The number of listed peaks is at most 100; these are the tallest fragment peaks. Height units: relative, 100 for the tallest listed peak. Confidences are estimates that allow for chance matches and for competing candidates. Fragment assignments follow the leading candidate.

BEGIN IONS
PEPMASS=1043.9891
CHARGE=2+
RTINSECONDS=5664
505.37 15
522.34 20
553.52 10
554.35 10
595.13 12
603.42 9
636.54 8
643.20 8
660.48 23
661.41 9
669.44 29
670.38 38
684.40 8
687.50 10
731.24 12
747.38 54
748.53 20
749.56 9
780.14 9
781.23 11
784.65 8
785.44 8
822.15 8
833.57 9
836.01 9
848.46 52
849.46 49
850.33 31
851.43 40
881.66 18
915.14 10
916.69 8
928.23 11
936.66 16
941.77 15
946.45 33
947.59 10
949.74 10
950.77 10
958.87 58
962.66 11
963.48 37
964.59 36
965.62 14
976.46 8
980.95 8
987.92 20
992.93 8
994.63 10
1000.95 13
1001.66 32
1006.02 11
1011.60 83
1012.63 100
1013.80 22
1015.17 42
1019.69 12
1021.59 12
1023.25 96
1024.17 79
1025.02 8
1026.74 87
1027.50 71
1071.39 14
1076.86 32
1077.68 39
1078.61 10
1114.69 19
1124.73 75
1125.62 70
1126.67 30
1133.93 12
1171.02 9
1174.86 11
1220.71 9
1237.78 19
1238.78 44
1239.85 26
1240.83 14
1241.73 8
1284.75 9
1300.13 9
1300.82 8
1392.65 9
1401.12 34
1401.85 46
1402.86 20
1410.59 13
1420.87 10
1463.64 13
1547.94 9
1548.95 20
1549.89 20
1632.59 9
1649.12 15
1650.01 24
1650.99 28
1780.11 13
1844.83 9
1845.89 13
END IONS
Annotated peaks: 603.42 y6; 660.48 y7 +G; 747.38 y8 +S; 848.46 y9 +T; 1011.60 y10 +Y; 1124.73 y11 +I; 1237.78 y12 +I; 1401.12 y13 +Y; 1547.94 y14 +F; 1649.12 y15 +T; 687.50 b5; 963.48 b7 +YI; 643.20 y7-NH3; 1220.71 y12-NH3; 522.34 b4-H2O; 669.44 b5-H2O; 661.41 y7 isotope; 748.53 y8 isotope
First choice: [Carbamyl]-EHETFYIIYTSGSTGNPK
Est. probability: 0.70
Next best: other 0.30
Neutral mass: 2085.964 Da

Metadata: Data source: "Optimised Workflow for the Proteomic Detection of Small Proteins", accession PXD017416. Derived from Bacillus subtilis subsp. subtilis str. 168. Recorded for this sample: strain: 168 trp+; material: cells; extract: Lys-C digest; method: LTQ Orbitrap Elite, CID. MS/MS fragmentation: CID. Low-resolution MS/MS; allow 0.5 m/z on fragment masses.